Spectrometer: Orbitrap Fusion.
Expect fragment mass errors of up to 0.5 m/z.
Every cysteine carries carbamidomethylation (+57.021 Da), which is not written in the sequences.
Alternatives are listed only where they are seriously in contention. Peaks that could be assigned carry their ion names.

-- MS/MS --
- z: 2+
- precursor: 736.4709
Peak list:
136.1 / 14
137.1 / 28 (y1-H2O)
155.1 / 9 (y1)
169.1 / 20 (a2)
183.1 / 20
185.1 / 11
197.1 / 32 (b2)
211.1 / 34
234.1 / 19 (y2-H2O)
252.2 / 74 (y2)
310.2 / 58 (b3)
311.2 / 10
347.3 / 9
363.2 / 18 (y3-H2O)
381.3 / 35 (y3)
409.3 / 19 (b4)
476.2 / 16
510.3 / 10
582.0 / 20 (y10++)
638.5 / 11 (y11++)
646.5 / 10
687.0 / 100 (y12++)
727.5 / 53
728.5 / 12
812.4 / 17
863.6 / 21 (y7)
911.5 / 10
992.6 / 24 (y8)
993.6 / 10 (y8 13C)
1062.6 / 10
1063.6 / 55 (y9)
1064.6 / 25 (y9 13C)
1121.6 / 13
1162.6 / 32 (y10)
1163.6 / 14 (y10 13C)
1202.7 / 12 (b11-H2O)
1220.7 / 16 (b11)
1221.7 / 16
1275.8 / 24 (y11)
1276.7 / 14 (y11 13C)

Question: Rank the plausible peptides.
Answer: VPLVAEK[+8.0142]PLK[+8.0142]EPK[+8.0142], probability 0.99

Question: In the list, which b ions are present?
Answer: b2, b3, b4 and b11.